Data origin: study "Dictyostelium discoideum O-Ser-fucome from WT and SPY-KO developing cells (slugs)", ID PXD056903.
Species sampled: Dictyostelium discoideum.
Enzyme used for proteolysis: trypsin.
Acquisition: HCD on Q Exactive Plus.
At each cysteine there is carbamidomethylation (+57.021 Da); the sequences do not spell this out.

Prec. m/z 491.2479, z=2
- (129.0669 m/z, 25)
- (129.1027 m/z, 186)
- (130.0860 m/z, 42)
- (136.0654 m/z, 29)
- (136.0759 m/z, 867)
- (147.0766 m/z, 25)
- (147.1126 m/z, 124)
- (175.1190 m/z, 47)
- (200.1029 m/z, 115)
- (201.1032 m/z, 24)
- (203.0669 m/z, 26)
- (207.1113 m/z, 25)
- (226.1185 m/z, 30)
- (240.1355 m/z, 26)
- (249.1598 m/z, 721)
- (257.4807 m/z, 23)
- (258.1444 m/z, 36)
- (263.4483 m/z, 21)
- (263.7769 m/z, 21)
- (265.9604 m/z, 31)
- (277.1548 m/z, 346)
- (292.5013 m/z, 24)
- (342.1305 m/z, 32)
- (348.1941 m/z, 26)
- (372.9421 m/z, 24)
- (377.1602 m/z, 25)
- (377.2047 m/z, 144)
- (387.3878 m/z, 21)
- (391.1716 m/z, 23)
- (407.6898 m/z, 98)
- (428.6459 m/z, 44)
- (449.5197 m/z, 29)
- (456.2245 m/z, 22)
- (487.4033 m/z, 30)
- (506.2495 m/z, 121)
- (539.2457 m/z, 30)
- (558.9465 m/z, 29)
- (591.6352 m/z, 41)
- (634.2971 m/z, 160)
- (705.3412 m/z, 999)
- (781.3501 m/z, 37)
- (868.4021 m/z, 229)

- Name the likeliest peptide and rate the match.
  LYAQETEK [99%]

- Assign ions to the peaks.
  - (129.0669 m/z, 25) ?
- (129.1027 m/z, 186) y1-H2O
- (130.0860 m/z, 42) y1-NH3
- (136.0654 m/z, 29) ?
- (136.0759 m/z, 867) imm(Y)
- (147.0766 m/z, 25) ?
- (147.1126 m/z, 124) y1
- (175.1190 m/z, 47) ?
- (200.1029 m/z, 115) int. AQ
- (201.1032 m/z, 24) ?
- (203.0669 m/z, 26) ?
- (207.1113 m/z, 25) ?
- (226.1185 m/z, 30) ?
- (240.1355 m/z, 26) ?
- (249.1598 m/z, 721) a2
- (257.4807 m/z, 23) ?
- (258.1444 m/z, 36) y2-H2O
- (263.4483 m/z, 21) ?
- (263.7769 m/z, 21) ?
- (265.9604 m/z, 31) ?
- (277.1548 m/z, 346) b2
- (292.5013 m/z, 24) ?
- (342.1305 m/z, 32) ?
- (348.1941 m/z, 26) b3
- (372.9421 m/z, 24) ?
- (377.1602 m/z, 25) ?
- (377.2047 m/z, 144) y3
- (387.3878 m/z, 21) ?
- (391.1716 m/z, 23) ?
- (407.6898 m/z, 98) ?
- (428.6459 m/z, 44) ?
- (449.5197 m/z, 29) ?
- (456.2245 m/z, 22) ?
- (487.4033 m/z, 30) ?
- (506.2495 m/z, 121) y4
- (539.2457 m/z, 30) ?
- (558.9465 m/z, 29) ?
- (591.6352 m/z, 41) ?
- (634.2971 m/z, 160) y5
- (705.3412 m/z, 999) y6
- (781.3501 m/z, 37) ?
- (868.4021 m/z, 229) y7